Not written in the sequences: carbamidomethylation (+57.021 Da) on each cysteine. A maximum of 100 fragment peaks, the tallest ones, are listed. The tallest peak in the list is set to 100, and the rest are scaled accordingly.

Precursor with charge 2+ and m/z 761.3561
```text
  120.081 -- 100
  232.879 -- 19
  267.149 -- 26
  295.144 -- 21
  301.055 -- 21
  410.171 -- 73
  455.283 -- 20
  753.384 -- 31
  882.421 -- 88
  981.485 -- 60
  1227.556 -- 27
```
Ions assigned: 753.384 = y5, 882.421 = y6, 981.485 = y7, 1227.556 = y9, 295.144 = b2, 410.171 = b3, 267.149 = a2, 120.081 = imm. F
Suggested sequence: FFDMVEFFFHR - very strong
Molecular formula: C76H96N16O16S | Calculated monoisotopic mass: 1520.6911 Da | Mass error: +4.3 ppm | Explained intensity: 88% | Cleavages seen: 5 of 10 | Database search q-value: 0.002 | Neutral mass: 1520.698 Da | Order not shown by the fragments: F7-R11

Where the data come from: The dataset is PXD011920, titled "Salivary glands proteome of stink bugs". Recorded for this sample: material: salivary glands (mature females); extract: soluble protein, trypsin digest. The digesting enzyme was trypsin. The instrument in this experiment was Q Exactive Plus.